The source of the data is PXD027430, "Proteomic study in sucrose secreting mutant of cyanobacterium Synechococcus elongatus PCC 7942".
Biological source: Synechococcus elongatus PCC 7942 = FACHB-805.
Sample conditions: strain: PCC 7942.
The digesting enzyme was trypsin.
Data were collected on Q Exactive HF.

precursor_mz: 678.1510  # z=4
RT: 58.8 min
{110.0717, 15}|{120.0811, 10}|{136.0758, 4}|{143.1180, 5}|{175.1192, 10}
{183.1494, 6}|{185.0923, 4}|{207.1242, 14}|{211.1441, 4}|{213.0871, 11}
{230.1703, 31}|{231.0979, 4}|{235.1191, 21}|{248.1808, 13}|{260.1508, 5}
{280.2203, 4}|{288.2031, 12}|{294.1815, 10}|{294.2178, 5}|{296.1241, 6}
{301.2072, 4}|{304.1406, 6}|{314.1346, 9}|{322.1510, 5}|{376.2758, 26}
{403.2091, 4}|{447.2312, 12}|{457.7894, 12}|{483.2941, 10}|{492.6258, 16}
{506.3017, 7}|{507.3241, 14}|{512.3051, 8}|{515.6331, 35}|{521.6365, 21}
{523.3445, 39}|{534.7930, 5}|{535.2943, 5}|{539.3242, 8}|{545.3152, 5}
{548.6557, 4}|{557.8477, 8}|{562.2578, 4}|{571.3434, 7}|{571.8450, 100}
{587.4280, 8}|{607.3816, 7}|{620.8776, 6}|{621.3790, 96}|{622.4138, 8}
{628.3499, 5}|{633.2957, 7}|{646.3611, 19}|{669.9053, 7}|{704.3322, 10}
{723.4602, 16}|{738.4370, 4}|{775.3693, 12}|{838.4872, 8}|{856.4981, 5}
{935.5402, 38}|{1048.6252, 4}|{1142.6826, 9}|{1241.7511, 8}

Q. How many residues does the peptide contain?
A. Its length is 18 residues.

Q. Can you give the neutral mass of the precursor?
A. 2708.575 Da, found by subtracting 1.00728 from the m/z and multiplying the difference by 4.

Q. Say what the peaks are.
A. 376.2758 y1 +K[TMT6plex]; 523.3445 y2 +F; 622.4138 y3 +V; 723.4602 y4 +T; 838.4872 y5 +D; 935.5402 y6 +P; 1048.6252 y7 +L; 587.4280 b1 +[TMT6plex]-K[TMT6plex]; 294.2178 b1^2; 457.7894 b4^2 +PTE; 507.3241 b5^2 +V; 1142.6826 b6 +E; 571.8450 b6^2; 1241.7511 b7 +V; 621.3790 b7^2; 669.9053 b8^2 +P; 738.4370 b9^2 +H; 492.6258 b9^3; 521.6365 b10^3 +S; 183.1494 int(LP-28); 185.0923 int(PD-28); 207.1242 int(PH-28); 211.1441 int(LP); 213.0871 int(PD); 231.0979 int(TE); 235.1191 int(PH); 296.1241 int(PDT-18); 304.1406 int(PHS-18); 314.1346 int(PDT); 322.1510 int(PHS); 110.0717 imm(H); 120.0811 imm(F); 230.1703 whole tag

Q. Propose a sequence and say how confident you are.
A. [TMT6plex]-K[TMT6plex]PTEVEVPHSVLPDTVFK[TMT6plex]
How sure: 99%

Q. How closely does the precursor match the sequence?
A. The calculated m/z comes out at 678.1503, for an error of +1.0 ppm.